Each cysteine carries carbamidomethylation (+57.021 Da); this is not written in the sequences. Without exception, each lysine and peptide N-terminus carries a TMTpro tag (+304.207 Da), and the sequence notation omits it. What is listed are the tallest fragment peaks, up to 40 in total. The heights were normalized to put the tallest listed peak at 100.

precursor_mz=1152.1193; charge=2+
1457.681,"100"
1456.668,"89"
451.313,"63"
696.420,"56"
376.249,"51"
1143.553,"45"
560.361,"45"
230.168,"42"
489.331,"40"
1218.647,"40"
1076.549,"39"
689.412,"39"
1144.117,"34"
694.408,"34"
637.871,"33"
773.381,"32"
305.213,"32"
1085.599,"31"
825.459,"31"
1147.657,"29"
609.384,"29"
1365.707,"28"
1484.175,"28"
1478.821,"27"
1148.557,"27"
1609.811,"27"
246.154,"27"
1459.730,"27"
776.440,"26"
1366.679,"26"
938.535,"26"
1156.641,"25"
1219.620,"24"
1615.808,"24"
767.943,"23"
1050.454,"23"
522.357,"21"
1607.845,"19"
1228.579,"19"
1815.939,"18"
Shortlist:
#1 ALAESWNAAFLESSAK (confidence 99%)
Formula: C92[13C]14H165N21[15N]4O31
Theoretical neutral mass: 2302.2454 Da
Error: -9.3 ppm
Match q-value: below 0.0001
Observed mass: 2302.224 Da
Order not shown by the fragments: W6-N7
Ion assignments:
451.313  y1
696.420  y4
376.249  b1
560.361  b3
489.331  b2
1218.647  b9
1076.549  b7
689.412  b4
305.213  cleaved tag
1085.599  y7
825.459  y5
609.384  y3
1365.707  b10
1478.821  b11
776.440  b5
938.535  y6
1156.641  y8
522.357  y2
1607.845  b12

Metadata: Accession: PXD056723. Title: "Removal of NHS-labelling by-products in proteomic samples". The study's record names Homo sapiens and Bos taurus. Recorded for this sample: strain: Expi293; material: cell line tryptic peptides; treatment: Tris quench. Proteolysis was carried out with trypsin. MS instrument: Orbitrap Ascend | fragmentation: HCD.